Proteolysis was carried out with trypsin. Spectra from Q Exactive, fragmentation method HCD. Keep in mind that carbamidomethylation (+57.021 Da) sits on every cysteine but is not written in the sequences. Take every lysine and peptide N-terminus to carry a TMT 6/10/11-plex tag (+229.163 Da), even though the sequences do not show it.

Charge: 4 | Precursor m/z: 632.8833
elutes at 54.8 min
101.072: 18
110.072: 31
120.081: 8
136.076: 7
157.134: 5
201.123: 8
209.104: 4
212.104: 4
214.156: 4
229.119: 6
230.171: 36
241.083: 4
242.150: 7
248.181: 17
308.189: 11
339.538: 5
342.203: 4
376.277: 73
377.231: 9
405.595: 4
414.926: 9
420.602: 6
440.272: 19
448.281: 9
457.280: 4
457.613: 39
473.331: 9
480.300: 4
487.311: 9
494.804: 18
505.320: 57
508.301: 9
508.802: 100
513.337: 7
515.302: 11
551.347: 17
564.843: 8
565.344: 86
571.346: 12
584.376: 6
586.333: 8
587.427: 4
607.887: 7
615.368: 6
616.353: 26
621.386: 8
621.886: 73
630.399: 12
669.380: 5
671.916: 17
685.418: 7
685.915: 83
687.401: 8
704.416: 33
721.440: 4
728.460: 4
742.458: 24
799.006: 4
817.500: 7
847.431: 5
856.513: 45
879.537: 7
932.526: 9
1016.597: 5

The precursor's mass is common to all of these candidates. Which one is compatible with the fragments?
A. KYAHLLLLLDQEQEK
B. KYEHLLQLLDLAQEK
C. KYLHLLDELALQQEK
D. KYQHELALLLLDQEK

Answer: B
The b and y ions that match come to 3 for A, 21 for B, 3 for C and 5 for D.

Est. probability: 0.99
Labelled peaks:
- immonium Q, 101.072
- immonium H, 110.072
- immonium Y, 136.076
- int LD-CO, 201.123
- int LQ-CO, 214.156
- int LD, 229.119
- cleaved tag, 230.171
- int LQ, 242.150
- y3-H2O^2, 308.189
- b4^3, 339.538
- int LLD, 342.203
- y1, 376.277
- b5^3, 377.231
- b6^3, 414.926
- b3^2, 440.272
- b7^3, 457.613
- y2-H2O, 487.311
- y2, 505.320
- b4^2, 508.802
- b5^2, 565.344
- b10^3, 571.346
- b1, 587.427
- y3-H2O, 615.368
- y3-NH3, 616.353
- b6^2, 621.886
- b7^2, 685.915
- y4, 704.416
- b8^2, 742.458
- b9^2, 799.006
- y5, 817.500
- b10^2, 856.513
- b3, 879.537
- y6, 932.526
- b4, 1016.597